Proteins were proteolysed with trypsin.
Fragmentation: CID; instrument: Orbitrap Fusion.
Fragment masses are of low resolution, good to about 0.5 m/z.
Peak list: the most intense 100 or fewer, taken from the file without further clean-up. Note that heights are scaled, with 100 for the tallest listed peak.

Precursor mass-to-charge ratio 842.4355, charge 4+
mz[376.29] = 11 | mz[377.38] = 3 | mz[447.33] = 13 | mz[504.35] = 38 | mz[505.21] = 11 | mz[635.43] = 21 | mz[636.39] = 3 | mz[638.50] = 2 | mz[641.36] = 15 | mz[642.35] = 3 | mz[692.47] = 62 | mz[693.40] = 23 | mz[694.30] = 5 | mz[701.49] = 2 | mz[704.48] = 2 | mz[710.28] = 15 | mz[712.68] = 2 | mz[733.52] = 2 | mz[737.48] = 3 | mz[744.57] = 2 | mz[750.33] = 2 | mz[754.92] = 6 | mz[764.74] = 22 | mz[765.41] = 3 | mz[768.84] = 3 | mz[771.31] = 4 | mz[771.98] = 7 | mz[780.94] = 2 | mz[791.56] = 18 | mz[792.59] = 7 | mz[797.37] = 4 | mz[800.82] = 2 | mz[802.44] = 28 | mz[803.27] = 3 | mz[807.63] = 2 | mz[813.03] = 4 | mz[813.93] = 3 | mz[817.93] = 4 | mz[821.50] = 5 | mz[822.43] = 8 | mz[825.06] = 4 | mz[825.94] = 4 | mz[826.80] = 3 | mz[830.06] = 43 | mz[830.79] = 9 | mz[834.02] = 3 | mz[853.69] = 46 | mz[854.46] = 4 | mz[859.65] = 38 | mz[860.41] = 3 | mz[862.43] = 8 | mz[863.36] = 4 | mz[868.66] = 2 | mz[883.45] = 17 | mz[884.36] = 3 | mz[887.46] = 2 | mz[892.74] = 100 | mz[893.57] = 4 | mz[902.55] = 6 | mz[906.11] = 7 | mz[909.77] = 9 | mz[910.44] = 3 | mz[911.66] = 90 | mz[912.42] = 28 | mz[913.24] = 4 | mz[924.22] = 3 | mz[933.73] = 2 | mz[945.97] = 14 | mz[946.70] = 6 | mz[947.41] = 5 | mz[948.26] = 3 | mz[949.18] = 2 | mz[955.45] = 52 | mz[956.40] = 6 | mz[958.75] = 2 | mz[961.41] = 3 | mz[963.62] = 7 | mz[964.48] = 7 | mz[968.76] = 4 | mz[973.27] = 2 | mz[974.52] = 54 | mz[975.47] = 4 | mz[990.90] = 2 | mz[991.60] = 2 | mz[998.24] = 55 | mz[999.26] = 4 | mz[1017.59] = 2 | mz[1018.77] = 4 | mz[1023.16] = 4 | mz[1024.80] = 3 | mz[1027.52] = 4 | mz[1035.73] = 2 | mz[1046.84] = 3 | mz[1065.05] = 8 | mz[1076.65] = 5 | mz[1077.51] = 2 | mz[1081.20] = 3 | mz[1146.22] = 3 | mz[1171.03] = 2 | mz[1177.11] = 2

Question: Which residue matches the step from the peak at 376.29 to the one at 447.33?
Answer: A residue mass of 71.04, that of alanine (A), matches the observed gap of 71.04.

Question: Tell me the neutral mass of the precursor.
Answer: Computed: 3365.713 Da. Method: (m/z − 1.00728) × 4.

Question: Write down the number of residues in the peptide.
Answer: The peptide has 28 residues.

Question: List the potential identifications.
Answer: [+229.1629]-APQDPASMPC[+57.0215]TRPPSAPHYLTAVGMGAK[+229.1629]
P(correct): 99%
Other candidates: -

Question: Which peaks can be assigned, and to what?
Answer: y1 +K[+229.1629] at 376.29, y2 +A at 447.33, y3 +G at 504.35, y4 +M at 635.43, y5 +G at 692.47, y6 +V at 791.56, y7 +A at 862.43, y8 +T at 963.62, y9 +L at 1076.65, y17 2+ at 991.60, y22 3+ at 853.69, y24 3+ +PA at 909.77, b4 at 641.36, b8 at 1027.52, b19 3+ at 764.74, b20 3+ +L at 802.44, b23 3+ +TAV at 892.74, b25 3+ +GM at 955.45, b26 3+ +G at 974.52, b27 3+ +A at 998.24, b22 3+ or b14-H2O 2+ at 859.65, b24 3+ or b15 2+ at 911.66, y1 M+1 at 377.38, y3 M+1 at 505.21, y4 M+1 at 636.39, b4 M+1 at 642.35, y5 M+1 at 693.40, y6 M+1 at 792.59, y7 M+1 at 863.36, y9 M+1 at 1077.51